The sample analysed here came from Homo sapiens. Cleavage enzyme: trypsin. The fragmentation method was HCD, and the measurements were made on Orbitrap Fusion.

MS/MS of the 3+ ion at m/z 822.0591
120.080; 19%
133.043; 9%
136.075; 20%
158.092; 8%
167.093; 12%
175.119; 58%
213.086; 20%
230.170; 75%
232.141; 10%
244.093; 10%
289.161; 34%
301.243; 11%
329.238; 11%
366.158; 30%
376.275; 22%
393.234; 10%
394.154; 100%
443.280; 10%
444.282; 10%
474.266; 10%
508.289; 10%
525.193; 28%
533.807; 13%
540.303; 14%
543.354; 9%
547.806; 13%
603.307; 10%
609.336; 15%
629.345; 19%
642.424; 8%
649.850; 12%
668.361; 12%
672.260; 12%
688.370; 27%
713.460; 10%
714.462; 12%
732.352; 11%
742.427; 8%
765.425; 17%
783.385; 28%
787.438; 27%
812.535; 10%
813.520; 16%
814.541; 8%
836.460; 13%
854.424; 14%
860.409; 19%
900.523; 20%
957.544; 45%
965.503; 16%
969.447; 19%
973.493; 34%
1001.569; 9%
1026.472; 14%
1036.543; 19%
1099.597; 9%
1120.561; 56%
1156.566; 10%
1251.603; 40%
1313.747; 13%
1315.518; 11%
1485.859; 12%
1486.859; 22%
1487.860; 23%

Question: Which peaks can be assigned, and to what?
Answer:
175.12  y1
232.14  y2
508.29  y4
609.34  y5
836.46  y7
965.50  y8
1036.54  y9
393.23  b1
540.30  b2
668.36  b3
783.39  b4
854.42  b5
969.45  b6
1026.47  b7
158.09  y1-NH3
244.09  int. ADG
120.08  immonium F
133.04  immonium C(cam)
136.08  immonium Y
230.17  whole tag

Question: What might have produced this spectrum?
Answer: [+229.1629]-YFQDADGC[+57.0215]ELAENITYLGR 99%

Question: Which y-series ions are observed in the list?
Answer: y1, y2, y4, y5, y7, y8 and y9.